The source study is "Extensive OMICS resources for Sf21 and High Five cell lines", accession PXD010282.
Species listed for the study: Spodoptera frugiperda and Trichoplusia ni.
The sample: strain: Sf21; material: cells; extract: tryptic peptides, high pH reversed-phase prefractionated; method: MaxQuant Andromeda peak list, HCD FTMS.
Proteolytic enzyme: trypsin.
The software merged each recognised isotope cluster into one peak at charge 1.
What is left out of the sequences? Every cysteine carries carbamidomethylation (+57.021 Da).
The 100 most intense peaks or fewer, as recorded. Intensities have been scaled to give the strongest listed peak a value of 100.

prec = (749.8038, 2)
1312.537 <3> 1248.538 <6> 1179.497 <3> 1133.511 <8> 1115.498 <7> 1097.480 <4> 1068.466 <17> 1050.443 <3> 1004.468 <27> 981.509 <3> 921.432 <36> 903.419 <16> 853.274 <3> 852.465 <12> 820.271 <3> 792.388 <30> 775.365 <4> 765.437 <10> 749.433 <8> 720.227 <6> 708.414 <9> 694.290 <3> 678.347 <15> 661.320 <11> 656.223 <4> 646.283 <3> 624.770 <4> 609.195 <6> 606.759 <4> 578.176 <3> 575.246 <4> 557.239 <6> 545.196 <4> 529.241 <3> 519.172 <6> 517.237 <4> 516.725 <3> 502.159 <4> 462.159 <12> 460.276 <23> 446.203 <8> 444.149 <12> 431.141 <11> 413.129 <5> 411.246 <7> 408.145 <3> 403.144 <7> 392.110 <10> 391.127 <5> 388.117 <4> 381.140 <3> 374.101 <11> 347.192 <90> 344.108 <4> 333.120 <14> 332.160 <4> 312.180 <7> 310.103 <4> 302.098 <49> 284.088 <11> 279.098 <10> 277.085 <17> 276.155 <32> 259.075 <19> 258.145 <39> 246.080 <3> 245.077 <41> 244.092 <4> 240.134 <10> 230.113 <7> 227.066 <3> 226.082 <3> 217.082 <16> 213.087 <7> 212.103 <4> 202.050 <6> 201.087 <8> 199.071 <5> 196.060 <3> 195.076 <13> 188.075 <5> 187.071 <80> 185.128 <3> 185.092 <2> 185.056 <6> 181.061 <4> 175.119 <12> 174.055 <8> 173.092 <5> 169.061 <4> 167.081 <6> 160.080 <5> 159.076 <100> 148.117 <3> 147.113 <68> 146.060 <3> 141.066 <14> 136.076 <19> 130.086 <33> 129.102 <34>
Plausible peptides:
#1 DADEM(ox)ENW(diox)IAEK | 0.90
Modified residues: oxidation on M5 and dioxidation on W8 | Molecular formula: C61H91N15O27S | Theoretical neutral mass: 1497.5930 Da | Precursor mass error: +0.1 ppm | Backbone bonds with an ion: 10 of 11 | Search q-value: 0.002 | Measured neutral mass: 1497.593 Da
Interpreted peaks: 147.11: y1, 276.16: y2, 347.19: y3, 460.28: y4, 678.35: y5, 792.39: y6, 921.43: y7, 1068.47: y8, 1312.54: y10, 187.07: b2, 302.10: b3, 431.14: b4, 578.18: b5, 129.10: y1-18, 130.09: y1-17, 258.15: y2-18, 661.32: y5-17, 775.37: y6-17, 903.42: y7-18, 1004.47: y8-64, 1133.51: y9-64, 1179.50: y9-18, 1248.54: y10-64, 169.06: b2-18, 284.09: b3-18, 413.13: b4-18, 159.08: a2, 403.14: a4, 173.09: AE-28 internal, 185.13: IA internal, 201.09: AE internal, 217.08: DE-28 internal, 226.08: EN-18 internal, 227.07: DE-18 internal, 244.09: EN internal, 245.08: DE internal, 259.08: EM(ox)-18 internal, 277.09: EM(ox) internal, 332.16: W(diox)I internal, 333.12: NW(diox) internal, 374.10: DEM(ox)-18 internal, 391.13: M(ox)EN internal, 392.11: DEM(ox) internal, 444.15: ENW(diox)-18 internal, 446.20: NW(diox)I internal, 462.16: ENW(diox) internal, 517.24: NW(diox)IA internal, 575.25: ENW(diox)I internal, 609.20: M(ox)ENW(diox) internal, 148.12: y1+i, 160.08: a2+i, 188.08: b2+i, 246.08: DE internal+i